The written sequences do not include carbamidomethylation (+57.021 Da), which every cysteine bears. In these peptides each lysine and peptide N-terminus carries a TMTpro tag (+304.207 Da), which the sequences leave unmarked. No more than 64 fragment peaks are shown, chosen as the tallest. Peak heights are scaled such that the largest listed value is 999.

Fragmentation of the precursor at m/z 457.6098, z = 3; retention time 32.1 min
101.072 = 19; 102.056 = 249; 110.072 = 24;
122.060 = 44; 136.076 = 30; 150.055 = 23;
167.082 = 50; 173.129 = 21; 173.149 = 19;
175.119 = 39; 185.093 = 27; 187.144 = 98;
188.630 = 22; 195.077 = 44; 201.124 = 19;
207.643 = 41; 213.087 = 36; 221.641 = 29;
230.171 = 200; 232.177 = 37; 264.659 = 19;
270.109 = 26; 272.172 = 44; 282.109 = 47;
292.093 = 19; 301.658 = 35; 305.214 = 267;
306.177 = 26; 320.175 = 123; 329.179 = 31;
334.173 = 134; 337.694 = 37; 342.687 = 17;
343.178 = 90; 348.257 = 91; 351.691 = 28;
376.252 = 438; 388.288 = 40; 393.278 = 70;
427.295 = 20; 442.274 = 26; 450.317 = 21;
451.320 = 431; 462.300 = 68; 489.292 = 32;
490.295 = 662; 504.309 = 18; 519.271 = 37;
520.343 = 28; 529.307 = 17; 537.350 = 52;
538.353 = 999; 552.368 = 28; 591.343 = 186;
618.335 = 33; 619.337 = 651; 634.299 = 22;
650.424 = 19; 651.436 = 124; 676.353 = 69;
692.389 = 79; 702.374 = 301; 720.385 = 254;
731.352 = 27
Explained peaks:
m/z 538.353: y2
m/z 490.295: b2
m/z 619.337: b3
m/z 376.252: b1
m/z 451.320: y1
m/z 702.374: b4-18
m/z 305.214: whole tag
m/z 720.385: b4
m/z 102.056: Imm-E
m/z 591.343: a3
m/z 651.436: y3
m/z 348.257: a1
m/z 692.389: a4
m/z 462.300: a2
m/z 520.343: y2-18
m/z 173.129: internal IS-28
m/z 201.124: internal IS
Candidate: ANETISK
P(correct): 0.99
Molecular formula: C47[13C]14H105N11[15N]4O19
Mass error: +1.0 ppm
Matched intensity: 71%
Bonds covered: 6 of 6
Protein: Protein THYLAKOID FORMATION 1, chloroplastic (THF1, Q9SKT0)
Order taken from the database: none

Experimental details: The sample was prepared from Arabidopsis thaliana. Sample details: material: seedlings; medium: MS solid medium. The protein sample was treated with trypsin for digestion. Instrument = Q Exactive HF; fragmentation = HCD.